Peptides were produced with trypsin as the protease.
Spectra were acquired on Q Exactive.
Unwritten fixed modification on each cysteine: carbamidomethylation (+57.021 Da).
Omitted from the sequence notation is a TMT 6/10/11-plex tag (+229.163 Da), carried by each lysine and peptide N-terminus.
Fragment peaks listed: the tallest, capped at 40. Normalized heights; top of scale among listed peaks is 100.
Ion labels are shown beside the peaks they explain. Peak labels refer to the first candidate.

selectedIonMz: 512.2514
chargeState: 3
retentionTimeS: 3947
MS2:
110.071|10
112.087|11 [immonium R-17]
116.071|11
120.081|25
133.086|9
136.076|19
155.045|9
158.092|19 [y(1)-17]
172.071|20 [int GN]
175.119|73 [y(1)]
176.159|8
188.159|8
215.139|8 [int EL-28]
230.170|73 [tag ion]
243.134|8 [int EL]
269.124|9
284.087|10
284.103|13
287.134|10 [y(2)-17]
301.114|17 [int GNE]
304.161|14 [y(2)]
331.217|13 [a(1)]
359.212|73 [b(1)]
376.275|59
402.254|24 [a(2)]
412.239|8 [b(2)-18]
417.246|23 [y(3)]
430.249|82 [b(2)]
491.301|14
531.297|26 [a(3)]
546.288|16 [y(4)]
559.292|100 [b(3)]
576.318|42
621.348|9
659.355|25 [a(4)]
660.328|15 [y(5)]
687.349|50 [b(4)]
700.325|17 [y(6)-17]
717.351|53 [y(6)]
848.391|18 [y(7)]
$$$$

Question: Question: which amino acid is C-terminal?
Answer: The residue is arginine (R).

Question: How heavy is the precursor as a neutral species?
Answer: Neutral mass = 3 × (m/z − 1.00728) = 1533.732 Da.

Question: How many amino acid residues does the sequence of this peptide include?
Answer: Number of residues: 11.

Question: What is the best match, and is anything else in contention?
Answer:
- EAEQMGNELER (prob. 0.99)

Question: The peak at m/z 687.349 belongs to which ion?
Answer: Peak at m/z 687.349, assigned b(4): the first 4 residues (EAEQ), charge 1+.

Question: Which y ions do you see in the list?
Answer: y1, y2, y3, y4, y5, y6 and y7.